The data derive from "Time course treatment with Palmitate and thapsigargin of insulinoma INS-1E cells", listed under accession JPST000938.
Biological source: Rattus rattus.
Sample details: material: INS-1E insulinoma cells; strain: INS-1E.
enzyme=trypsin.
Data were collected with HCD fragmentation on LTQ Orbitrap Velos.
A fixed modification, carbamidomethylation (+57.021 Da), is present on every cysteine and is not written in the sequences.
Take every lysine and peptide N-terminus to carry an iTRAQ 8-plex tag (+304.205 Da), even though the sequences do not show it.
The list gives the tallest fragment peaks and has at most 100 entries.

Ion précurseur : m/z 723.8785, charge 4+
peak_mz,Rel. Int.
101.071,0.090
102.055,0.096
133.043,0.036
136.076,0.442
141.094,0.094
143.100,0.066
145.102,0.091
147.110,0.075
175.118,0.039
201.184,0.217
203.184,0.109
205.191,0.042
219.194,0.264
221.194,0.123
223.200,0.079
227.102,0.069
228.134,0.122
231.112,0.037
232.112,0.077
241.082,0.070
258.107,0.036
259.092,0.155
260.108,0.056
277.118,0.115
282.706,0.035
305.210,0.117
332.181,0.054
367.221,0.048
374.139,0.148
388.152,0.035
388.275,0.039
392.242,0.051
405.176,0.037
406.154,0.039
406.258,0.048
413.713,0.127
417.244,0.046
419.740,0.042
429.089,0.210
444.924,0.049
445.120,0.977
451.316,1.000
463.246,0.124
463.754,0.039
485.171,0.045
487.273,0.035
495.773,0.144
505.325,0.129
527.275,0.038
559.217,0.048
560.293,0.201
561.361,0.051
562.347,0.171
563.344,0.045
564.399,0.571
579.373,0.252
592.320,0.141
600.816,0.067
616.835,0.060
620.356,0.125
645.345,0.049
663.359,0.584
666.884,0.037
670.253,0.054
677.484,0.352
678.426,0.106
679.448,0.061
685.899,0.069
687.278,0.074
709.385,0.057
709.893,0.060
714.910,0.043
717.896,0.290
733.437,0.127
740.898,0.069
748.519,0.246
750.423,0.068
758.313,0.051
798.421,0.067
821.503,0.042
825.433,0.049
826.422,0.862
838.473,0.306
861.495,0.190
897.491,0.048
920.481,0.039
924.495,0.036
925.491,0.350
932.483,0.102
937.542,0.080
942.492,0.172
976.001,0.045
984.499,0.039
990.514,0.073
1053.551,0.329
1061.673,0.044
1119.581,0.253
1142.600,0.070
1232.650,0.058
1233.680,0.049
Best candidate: TGEAYVQFEEPEM[Oxidation]ANQALLK
P(correct): 99%
Modified residues: oxidation on M13
Formula: C114[13C]14H202N30[15N]2O41S
Theoretical neutral mass: 2891.4836 Da
Precursor mass error: +0.4 ppm
Intensity explained: 51%
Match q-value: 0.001
Protein: G-rich sequence factor 1 (Grsf1, A0A8I6G4I5)
Neutral mass: 2891.485 Da
Stretches of unproven order: G2-E3, F8-E10, P11-Q16
Peak annotations:
451.316,y_1
564.399,y_2
282.706,y_2²⁺
677.484,y_3
748.519,y_4
717.896,y_10²⁺
920.481,y_13²⁺
984.499,y_14²⁺
406.258,b_1
592.320,b_3
663.359,b_4
826.422,b_5
925.491,b_6
1053.551,b_7
685.899,y_10-CH4SO²⁺
709.385,y_10-NH3²⁺
645.345,b_4-H2O
798.421,a_5
897.491,a_6
227.102,EP internal
228.134,VQ internal
241.082,EE-H2O internal
258.107,GEA internal
259.092,EE internal
277.118,FE internal
374.139,PEM[Oxidation] internal
388.152,FEE-H2O internal
405.176,QFE internal
406.154,FEE internal
559.217,PEM[Oxidation]AN internal
687.278,PEM[Oxidation]ANQ internal
101.071,immonium Q
102.055,immonium E
136.076,immonium Y
305.210,whole tag
709.893,y_10-NH3²⁺+i